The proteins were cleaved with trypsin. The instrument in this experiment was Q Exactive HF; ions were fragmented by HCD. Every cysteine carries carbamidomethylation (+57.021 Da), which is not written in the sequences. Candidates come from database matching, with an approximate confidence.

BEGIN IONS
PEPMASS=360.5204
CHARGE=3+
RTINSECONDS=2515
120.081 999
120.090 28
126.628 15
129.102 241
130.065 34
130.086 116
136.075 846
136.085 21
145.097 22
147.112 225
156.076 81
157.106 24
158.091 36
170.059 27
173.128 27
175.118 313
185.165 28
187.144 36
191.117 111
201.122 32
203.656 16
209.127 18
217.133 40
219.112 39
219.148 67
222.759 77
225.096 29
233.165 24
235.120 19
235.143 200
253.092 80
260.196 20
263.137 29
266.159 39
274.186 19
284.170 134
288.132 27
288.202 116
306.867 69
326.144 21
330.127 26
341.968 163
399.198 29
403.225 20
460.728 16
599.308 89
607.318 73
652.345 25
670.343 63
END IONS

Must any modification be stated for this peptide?
No.

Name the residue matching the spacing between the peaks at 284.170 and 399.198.
The residue mass of aspartate (D) is 115.027, which matches the gap of 115.028.

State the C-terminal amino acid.
Lysine (K).

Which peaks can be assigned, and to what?
ion	m/z
y1	147.112
y2	284.170
y3	399.198
y5	599.308
y6	670.343
b2	263.137
y1-H2O	129.102
y1-NH3	130.086
y2-H2O	266.159
y6-H2O	652.345
a2	235.143
internal SL-CO	173.128
internal FA-CO	191.117
internal SL	201.122
internal FA	219.112
internal DH-CO	225.096
internal DH	253.092
imm(F)	120.081
imm(Y)	136.075

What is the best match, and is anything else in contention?
YVFASLDHK [very strong]

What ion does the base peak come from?
You are looking at imm(F) at m/z 120.081, which corresponds to the immonium ion of phenylalanine.

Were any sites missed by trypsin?
Missed sites: 0.